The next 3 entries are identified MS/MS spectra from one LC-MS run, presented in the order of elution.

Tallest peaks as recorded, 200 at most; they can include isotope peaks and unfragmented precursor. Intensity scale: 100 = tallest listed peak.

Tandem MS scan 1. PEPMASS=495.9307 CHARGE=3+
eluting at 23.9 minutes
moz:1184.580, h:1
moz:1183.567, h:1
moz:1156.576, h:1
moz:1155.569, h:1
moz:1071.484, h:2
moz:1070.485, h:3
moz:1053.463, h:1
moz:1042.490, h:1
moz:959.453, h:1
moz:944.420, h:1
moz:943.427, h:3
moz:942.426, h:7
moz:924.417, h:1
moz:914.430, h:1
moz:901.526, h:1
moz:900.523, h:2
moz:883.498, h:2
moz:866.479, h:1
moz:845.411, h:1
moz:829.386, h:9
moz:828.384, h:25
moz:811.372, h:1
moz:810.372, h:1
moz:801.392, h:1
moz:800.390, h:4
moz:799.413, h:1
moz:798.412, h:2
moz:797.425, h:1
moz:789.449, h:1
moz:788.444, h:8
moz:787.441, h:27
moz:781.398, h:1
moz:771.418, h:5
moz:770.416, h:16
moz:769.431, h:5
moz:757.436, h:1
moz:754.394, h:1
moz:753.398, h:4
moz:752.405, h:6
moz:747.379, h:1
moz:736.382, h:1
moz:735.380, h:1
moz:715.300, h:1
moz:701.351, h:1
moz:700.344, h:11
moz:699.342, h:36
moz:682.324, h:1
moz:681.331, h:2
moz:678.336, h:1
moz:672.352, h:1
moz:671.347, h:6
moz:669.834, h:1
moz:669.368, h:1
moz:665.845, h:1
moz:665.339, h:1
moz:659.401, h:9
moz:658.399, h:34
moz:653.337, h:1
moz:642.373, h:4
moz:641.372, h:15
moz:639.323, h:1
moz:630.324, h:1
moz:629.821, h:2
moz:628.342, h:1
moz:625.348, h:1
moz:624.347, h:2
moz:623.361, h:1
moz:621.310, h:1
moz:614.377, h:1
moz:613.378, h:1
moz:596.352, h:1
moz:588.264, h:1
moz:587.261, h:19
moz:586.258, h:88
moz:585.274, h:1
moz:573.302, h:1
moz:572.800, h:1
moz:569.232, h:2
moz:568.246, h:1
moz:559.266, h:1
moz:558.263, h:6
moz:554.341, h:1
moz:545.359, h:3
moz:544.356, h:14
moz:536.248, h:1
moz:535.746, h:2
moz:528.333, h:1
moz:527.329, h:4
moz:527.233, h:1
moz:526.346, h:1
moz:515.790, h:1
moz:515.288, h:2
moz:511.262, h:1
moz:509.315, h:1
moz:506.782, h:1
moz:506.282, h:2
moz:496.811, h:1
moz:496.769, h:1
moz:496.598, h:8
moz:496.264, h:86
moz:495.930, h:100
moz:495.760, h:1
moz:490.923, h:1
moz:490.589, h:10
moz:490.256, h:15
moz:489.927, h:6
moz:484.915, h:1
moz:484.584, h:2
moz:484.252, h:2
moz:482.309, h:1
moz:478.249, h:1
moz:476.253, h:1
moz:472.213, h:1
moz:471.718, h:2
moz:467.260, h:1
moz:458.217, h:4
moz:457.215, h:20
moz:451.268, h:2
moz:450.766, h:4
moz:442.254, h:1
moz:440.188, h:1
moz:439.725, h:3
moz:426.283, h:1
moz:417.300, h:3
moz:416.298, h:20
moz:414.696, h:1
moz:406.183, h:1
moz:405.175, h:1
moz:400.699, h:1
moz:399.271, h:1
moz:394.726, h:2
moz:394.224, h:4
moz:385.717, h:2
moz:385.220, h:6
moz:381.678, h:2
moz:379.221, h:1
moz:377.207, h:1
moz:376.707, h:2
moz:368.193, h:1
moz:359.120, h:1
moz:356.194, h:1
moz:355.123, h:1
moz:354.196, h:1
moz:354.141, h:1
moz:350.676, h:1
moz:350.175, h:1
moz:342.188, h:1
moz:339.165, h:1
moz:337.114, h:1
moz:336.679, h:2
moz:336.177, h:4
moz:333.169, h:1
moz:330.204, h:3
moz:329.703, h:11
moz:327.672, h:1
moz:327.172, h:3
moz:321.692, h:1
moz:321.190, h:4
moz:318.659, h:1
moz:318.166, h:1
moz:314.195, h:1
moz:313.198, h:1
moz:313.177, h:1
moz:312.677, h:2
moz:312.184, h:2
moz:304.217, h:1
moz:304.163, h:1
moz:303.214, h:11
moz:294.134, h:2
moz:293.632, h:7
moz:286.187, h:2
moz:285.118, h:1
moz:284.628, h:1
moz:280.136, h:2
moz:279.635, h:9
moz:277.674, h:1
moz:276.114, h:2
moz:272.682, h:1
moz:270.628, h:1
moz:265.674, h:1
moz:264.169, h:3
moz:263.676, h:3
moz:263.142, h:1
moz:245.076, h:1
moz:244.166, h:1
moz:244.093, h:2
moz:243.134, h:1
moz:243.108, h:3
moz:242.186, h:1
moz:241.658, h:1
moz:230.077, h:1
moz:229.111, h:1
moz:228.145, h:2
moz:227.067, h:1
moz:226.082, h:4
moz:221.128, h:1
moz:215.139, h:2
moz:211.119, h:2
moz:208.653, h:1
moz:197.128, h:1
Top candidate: ARNDEIENQLKR - 0.99
Mods: none | Chemical formula: C60H104N22O22 | Precursor mass error: +0.5 ppm | Share of listed intensity explained: 88% | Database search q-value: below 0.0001 | Precursor neutral mass: 1484.770 Da
Fragment ions: 303.21 [y2], 416.30 [y3], 208.65 [y3(2+)], 544.36 [y4], 272.68 [y4(2+)], 658.40 [y5], 329.70 [y5(2+)], 787.44 [y6], 394.22 [y6(2+)], 900.52 [y7], 450.77 [y7(2+)], 515.29 [y8(2+)], 572.80 [y9(2+)], 629.82 [y10(2+)], 228.15 [b2], 342.19 [b3], 457.22 [b4], 229.11 [b4(2+)], 586.26 [b5], 293.63 [b5(2+)], 699.34 [b6], 350.18 [b6(2+)], 828.38 [b7], 414.70 [b7(2+)], 942.43 [b8], 471.72 [b8(2+)], 1070.49 [b9], 535.75 [b9(2+)], 1183.57 [b10], 286.19 [y2-NH3], 399.27 [y3-NH3], 526.35 [y4-H2O], 527.33 [y4-NH3], 264.17 [y4-NH3(2+)], 641.37 [y5-NH3], 321.19 [y5-NH3(2+)], 769.43 [y6-H2O], 770.42 [y6-NH3], 385.22 [y6-H2O(2+)], 883.50 [y7-NH3], 442.25 [y7-NH3(2+)], 506.28 [y8-H2O(2+)], 621.31 [y10-NH3(2+)], 211.12 [b2-NH3], 440.19 [b4-NH3], 568.25 [b5-H2O], 569.23 [b5-NH3], 284.63 [b5-H2O(2+)], 285.12 [b5-NH3(2+)], 681.33 [b6-H2O], 810.37 [b7-H2O], 924.42 [b8-H2O], 1053.46 [b9-NH3], 527.23 [b9-NH3(2+)], 314.20 [a3], 558.26 [a5], 671.35 [a6], 800.39 [a7], 914.43 [a8], 1042.49 [a9], 1155.57 [a10], 489.93 [p-H2O(3+)], 490.26 [p-NH3(3+)], 495.93 [p(3+)], 215.14 [internal-EI-CO], 226.08 [internal-EN-H2O], 227.07 [internal-DE-H2O], 230.08 [internal-ND], 242.19 [internal-LK], 243.11 [internal-NQ], 243.13 [internal-EI], 244.09 [internal-EN], 245.08 [internal-DE], 356.19 [internal-NQL], 359.12 [internal-NDE], 294.13 [b5(2+) iso1], 304.22 [y2 iso1], 321.69 [y5-NH3(2+) iso1], 330.20 [y5(2+) iso1], 350.68 [b6(2+) iso1], 394.73 [y6(2+) iso1], 417.30 [y3 iso1], 451.27 [y7(2+) iso1], 458.22 [b4 iso1], 490.59 [p-NH3(3+) iso1], 490.92 [p-NH3(3+) iso2], 496.26 [p(3+) iso1], 496.60 [p(3+) iso2], 506.78 [y8-H2O(2+) iso1], 515.79 [y8(2+) iso1], 528.33 [y4-NH3 iso1], 536.25 [b9(2+) iso1], 545.36 [y4 iso1], 559.27 [a5 iso1], 573.30 [y9(2+) iso1], 587.26 [b5 iso1], 588.26 [b5 iso2], 630.32 [y10(2+) iso1], 642.37 [y5-NH3 iso1], 659.40 [y5 iso1], 672.35 [a6 iso1], 700.34 [b6 iso1], 701.35 [b6 iso2], 771.42 [y6-NH3 iso1], 788.44 [y6 iso1], 789.45 [y6 iso2], 801.39 [a7 iso1], 811.37 [b7-H2O iso1], 829.39 [b7 iso1], 901.53 [y7 iso1], 943.43 [b8 iso1], 1071.48 [b9 iso1], 1156.58 [a10 iso1]

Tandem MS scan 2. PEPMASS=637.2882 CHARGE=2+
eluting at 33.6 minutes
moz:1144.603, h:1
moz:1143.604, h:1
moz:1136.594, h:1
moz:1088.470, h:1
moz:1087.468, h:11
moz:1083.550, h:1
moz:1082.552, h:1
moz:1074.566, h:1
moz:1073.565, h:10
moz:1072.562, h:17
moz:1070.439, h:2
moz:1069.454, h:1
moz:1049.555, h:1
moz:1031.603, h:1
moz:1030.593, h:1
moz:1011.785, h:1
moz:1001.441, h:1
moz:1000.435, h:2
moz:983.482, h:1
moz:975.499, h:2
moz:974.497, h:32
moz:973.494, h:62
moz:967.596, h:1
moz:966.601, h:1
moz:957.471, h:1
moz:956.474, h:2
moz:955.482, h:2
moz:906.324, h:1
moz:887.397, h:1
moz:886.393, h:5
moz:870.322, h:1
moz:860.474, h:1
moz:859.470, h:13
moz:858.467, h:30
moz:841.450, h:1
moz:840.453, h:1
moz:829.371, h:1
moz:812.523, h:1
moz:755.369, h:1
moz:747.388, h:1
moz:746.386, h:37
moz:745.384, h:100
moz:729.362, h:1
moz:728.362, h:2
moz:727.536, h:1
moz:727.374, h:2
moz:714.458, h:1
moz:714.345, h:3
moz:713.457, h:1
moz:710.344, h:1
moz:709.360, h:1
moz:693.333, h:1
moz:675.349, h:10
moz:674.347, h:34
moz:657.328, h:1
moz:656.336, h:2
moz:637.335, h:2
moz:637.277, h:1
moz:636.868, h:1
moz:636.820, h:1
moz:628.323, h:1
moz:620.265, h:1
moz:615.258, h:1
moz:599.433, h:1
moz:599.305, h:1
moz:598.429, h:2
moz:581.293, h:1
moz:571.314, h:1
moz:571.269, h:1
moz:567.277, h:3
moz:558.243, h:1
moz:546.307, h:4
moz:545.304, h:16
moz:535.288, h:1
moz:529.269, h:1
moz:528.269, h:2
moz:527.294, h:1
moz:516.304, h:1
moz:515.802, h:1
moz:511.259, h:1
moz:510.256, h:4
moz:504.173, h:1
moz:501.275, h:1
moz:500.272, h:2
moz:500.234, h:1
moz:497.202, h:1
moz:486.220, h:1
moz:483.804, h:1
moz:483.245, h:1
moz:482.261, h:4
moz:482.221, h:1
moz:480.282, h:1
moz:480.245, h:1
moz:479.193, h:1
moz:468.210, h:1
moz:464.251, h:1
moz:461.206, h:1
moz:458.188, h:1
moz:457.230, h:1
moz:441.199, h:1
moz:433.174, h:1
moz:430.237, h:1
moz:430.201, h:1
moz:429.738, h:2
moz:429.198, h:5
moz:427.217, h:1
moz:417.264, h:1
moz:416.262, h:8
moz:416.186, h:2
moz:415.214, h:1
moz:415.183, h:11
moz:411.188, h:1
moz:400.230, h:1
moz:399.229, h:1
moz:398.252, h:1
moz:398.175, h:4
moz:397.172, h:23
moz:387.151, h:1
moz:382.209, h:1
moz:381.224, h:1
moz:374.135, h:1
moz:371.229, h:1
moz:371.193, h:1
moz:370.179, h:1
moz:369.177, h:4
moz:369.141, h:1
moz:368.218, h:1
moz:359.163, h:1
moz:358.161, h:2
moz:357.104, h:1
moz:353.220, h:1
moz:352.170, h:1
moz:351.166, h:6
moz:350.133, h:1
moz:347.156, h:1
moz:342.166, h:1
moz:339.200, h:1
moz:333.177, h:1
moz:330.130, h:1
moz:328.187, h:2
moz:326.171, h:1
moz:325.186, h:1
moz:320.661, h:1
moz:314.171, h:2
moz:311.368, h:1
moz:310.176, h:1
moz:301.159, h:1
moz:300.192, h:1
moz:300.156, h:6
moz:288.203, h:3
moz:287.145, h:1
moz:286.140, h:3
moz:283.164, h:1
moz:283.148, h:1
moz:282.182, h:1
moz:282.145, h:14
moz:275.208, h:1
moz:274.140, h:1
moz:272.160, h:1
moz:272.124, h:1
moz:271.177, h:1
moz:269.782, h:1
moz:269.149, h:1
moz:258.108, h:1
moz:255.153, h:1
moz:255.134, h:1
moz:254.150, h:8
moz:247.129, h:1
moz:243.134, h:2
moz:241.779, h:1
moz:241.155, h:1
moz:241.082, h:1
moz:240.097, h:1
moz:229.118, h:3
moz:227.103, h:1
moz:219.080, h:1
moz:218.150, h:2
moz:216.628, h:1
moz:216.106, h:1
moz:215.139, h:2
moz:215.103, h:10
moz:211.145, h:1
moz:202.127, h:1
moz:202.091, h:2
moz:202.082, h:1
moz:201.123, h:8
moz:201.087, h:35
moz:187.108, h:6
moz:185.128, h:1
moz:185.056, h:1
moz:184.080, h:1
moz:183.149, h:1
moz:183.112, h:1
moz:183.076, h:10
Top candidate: SVSNGDFSFDAK - 0.90
Mods: none | Chemical formula: C55H80N14O21 | Precursor mass error: -0.3 ppm | Share of listed intensity explained: 7% | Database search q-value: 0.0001 | Precursor neutral mass: 1272.562 Da
Fragment ions: 218.15 [y2], 333.18 [y3], 480.25 [y4], 567.28 [y5], 714.35 [y6], 829.37 [y7], 886.39 [y8], 1000.44 [y9], 1087.47 [y10], 187.11 [b2], 274.14 [b3], 201.12 [y2-NH3], 1069.45 [y10-H2O], 1070.44 [y10-NH3], 202.13 [y2-NH3 iso1], 887.40 [y8 iso1], 1001.44 [y9 iso1], 1088.47 [y10 iso1]
Further peaks fit a co-eluting peptide: EAVDIAEEQLR (2+), giving 201.09 [b2], 288.20 [y2], 300.16 [b3], 415.18 [b4], 416.26 [y3], 528.27 [b5], 545.30 [y4], 599.31 [b6], 674.35 [y5], 745.38 [y6], 858.47 [y7], 973.49 [y8], 1072.56 [y9], 1143.60 [y10]

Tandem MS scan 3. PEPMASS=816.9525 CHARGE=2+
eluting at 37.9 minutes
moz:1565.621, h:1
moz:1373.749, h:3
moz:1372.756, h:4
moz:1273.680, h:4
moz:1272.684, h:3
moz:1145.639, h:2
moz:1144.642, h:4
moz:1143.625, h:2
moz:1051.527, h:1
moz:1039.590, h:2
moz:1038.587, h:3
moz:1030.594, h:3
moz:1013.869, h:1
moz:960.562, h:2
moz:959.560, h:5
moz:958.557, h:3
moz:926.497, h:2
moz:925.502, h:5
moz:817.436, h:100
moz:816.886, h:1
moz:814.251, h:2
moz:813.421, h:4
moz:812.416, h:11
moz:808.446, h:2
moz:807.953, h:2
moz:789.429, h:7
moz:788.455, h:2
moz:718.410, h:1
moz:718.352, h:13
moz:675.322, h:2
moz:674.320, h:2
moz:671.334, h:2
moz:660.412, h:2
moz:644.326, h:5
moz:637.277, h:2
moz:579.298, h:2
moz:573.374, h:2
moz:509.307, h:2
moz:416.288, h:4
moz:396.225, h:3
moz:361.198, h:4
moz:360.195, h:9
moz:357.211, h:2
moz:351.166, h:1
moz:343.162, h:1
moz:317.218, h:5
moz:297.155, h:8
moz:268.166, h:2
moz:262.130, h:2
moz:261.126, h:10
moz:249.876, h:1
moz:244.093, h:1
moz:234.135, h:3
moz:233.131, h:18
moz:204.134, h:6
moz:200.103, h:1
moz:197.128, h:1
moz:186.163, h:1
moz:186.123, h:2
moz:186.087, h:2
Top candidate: QAPAQVLLPAPAAEEK - 0.90
Mods: none | Chemical formula: C73H121N19O23 | Precursor mass error: +1.3 ppm | Share of listed intensity explained: 17% | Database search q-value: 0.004 | Precursor neutral mass: 1631.890 Da
Fragment ions: 644.33 [y6], 812.42 [y8], 925.50 [y9], 1038.59 [y10], 200.10 [b2], 297.16 [b3], 351.17 [b4-NH3], 807.95 [p-H2O(2+)], 808.45 [p-NH3(2+)], 396.23 [internal-PAQV], 509.31 [internal-PAQVL], 813.42 [y8 iso1], 926.50 [y9 iso1], 1039.59 [y10 iso1]
Further peaks fit a co-eluting peptide: M[+15.9949]IVENAGLEGSVVIGK (2+), giving 204.13 [y2], 261.13 [b2], 317.22 [y3], 360.20 [b3], 416.29 [y4], 674.32 [b6], 788.46 [y8], 958.56 [y10], 1272.68 [y13]

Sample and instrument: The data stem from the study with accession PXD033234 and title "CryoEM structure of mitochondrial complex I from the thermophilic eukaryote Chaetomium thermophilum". The sample was obtained from Thermochaetoides thermophila. Sample details: material: purified mitochondrial complex I. Enzyme: trypsin. How were the spectra acquired? On Orbitrap Fusion Lumos, using HCD.